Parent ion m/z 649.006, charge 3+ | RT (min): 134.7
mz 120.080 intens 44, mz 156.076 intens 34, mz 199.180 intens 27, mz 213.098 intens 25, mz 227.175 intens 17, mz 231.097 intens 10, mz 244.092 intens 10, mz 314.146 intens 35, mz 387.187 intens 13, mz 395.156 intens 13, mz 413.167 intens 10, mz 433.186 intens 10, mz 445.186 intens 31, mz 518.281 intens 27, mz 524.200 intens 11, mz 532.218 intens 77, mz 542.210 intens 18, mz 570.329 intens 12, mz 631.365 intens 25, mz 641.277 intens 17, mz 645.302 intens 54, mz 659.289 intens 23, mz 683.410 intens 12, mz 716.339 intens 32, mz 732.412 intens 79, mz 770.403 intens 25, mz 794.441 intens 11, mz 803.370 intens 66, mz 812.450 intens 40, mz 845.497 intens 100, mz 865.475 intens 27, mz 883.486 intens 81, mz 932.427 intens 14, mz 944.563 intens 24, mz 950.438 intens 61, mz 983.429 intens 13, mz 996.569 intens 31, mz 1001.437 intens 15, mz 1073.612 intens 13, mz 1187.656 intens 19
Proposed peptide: EEATEVVNEVITLLEEK
Match confidence: 99%
PTMs: none
Molecular formula: C84H141N19O33
Bond coverage: 8 of 16
Precursor neutral mass: 1943.996 Da
Stretches of unproven order: E1-V6, L14-K17
Assigned peaks:
m/z 231.10: a2
m/z 387.19: y3-H2O
m/z 413.17: b4-H2O
m/z 518.28: y4
m/z 542.21: b5-H2O
m/z 631.37: y5
m/z 641.28: b6-H2O
m/z 659.29: b6
m/z 732.41: y6
m/z 845.50: y7
m/z 944.56: y8
m/z 983.43: b9-H2O
m/z 1001.44: b9
m/z 1073.61: y9
m/z 1187.66: y10

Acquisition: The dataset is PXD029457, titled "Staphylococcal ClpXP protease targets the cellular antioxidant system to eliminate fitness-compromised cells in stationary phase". Sampled organism(s): Staphylococcus aureus. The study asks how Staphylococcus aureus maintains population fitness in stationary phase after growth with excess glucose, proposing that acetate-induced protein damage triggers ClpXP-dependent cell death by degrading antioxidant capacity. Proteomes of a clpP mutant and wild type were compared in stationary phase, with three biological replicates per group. Digestion of the proteins employed trypsin. Spectra from Orbitrap Fusion Lumos.